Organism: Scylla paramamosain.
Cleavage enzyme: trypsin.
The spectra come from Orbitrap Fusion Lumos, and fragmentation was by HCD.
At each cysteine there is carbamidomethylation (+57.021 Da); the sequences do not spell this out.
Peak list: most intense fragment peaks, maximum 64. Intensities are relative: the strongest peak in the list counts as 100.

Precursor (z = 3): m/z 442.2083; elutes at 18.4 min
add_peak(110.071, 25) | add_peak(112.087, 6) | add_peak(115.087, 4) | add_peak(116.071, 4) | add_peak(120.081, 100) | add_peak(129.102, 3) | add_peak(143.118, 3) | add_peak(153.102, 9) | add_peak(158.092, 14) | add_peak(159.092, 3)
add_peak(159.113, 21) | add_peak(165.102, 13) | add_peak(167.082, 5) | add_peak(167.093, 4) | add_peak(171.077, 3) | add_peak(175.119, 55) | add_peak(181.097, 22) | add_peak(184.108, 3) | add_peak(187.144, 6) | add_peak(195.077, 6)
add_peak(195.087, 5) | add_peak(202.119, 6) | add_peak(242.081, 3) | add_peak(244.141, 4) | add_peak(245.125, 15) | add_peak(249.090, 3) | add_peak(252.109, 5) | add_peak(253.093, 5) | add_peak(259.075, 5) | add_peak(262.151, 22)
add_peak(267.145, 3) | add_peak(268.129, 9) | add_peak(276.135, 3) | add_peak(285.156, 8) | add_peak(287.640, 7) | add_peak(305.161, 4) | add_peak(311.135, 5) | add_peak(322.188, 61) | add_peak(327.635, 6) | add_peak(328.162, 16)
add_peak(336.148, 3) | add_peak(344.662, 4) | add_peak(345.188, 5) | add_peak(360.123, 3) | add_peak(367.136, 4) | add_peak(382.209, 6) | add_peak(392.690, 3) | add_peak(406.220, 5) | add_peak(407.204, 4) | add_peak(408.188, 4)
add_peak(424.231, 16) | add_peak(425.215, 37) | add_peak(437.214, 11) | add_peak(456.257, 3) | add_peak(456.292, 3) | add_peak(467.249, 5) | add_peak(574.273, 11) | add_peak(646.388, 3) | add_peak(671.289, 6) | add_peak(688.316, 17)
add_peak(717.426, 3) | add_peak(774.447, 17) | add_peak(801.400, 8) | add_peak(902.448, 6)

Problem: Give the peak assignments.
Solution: y1 +R at 175.12, y2 +F at 322.19, y3 +D at 437.21, y4 +H at 574.27, y4^2+ at 287.64, y5 +N at 688.32, y5^2+ at 344.66, y6 +L at 801.40, y7 +T at 902.45, b2 +FQ at 276.14, y1-NH3 at 158.09, y2-NH3 at 305.16, y5-NH3 at 671.29, y5-NH3^2+ at 336.15, y6-NH3^2+ at 392.69, int M[+15.9949]T at 249.09, int NH at 252.11, int HD at 253.09, int NHD at 367.14, Imm-H at 110.07, Imm-R-NH3 at 112.09, Imm-F at 120.08

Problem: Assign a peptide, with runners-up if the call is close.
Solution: FQM[+15.9949]TLNHDFR
Match confidence: high, 99%